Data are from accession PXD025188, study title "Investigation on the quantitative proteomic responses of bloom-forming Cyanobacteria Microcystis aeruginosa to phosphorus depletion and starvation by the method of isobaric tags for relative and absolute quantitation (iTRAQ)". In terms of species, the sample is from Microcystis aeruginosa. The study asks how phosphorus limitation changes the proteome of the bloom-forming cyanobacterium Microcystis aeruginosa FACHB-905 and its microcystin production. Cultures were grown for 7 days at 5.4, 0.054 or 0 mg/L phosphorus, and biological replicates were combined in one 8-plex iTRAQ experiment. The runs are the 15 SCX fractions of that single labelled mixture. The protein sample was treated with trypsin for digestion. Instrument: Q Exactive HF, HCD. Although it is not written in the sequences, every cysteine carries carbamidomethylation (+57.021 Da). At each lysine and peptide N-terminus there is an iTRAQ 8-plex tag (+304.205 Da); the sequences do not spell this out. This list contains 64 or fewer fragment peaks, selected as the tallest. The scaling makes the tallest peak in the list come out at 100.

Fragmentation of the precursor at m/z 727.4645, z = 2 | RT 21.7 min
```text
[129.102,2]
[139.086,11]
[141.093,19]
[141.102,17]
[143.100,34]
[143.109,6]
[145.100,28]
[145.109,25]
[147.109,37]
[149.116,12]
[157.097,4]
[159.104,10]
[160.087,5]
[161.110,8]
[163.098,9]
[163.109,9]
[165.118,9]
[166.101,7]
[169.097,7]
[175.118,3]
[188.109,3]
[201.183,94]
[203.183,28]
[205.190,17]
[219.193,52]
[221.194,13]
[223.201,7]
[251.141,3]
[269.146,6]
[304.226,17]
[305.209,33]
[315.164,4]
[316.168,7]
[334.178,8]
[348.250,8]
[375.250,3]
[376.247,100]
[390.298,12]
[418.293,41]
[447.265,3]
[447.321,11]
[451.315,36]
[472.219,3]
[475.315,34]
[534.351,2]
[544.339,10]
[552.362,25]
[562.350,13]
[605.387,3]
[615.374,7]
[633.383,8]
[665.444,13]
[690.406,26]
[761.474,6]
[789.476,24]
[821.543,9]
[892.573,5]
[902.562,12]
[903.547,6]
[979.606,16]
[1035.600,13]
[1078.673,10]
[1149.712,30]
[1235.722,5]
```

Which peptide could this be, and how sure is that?
AVSAGVLTK
Assignment confidence: very strong, 99%

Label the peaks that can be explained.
{"tag ion": 305.209, "int. VSAG": 315.164, "a1": 348.250, "b1": 376.247, "a2": 447.321, "y1": 451.315, "b2": 475.315, "a3": 534.351, "b3-H2O": 544.339, "y2": 552.362, "b3": 562.350, "a4": 605.387, "b4-H2O": 615.374, "b4": 633.383, "y3": 665.444, "b5": 690.406, "a6": 761.474, "b6": 789.476, "y5": 821.543, "y6": 892.573, "b7": 902.562, "y7": 979.606, "y8": 1078.673}

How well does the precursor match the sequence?
From the calculated m/z, 727.4635, an error of +1.3 ppm follows.

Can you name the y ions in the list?
y1, y2, y3, y5, y6, y7 and y8.

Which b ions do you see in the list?
b1, b2, b3, b4, b5, b6 and b7.

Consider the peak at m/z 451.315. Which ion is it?
Ion y1 is the peak at m/z 451.315: the last residue (K), charge 1+.